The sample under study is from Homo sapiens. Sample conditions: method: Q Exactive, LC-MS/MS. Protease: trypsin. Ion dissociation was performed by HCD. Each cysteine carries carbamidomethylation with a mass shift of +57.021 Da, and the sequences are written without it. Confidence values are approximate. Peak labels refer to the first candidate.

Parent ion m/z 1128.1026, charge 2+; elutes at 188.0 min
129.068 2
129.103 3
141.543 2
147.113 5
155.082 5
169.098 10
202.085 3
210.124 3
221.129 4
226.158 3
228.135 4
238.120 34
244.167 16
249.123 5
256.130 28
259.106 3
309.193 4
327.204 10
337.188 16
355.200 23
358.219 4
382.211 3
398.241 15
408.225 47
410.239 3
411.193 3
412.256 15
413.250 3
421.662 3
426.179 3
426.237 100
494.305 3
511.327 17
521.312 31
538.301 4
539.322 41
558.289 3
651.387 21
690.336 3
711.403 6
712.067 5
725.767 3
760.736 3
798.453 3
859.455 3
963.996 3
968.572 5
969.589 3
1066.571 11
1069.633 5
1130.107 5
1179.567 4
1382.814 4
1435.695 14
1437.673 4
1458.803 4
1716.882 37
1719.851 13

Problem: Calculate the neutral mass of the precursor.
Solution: It comes to 2254.191 Da, via (m/z − 1.00728) × 2.

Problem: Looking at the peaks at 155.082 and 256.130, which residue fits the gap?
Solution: The step is 101.048; threonine (T) has residue mass 101.048 and matches it.

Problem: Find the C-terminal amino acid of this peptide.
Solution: K, lysine.

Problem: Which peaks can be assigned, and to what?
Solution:
- 147.11: y1 +K
- 244.17: y2 +P
- 412.26: y4 +PA
- 651.39: y7 +PAA
- 798.45: y8 +F
- 1435.70: y14
- 1716.88: y17 +PAI
- 155.08: b2 +PG
- 256.13: b3 +T
- 355.20: b4 +V
- 426.24: b5 +A
- 539.32: b6 +I
- 129.10: y1-H2O
- 226.16: y2-H2O
- 238.12: b3-H2O
- 337.19: b4-H2O
- 408.23: b5-H2O
- 521.31: b6-H2O
- 228.14: a3
- 327.20: a4
- 398.24: a5
- 511.33: a6
- 129.07: GA internal
- 169.10: PA internal
- 410.24: PAIGA internal
- 538.30: PAIGAQ internal

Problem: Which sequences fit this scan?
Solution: {"PGTVAIPAIGAQYSMFPAAPAPK": 0.99}

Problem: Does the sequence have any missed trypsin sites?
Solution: There are none.

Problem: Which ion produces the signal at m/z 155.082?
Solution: The signal at m/z 155.082 is annotated b2: the first 2 residues (PG), charge 1+.

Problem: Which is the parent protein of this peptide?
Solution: RNA-binding protein 47 (RBM47, A0AV96), residues 441 to 463.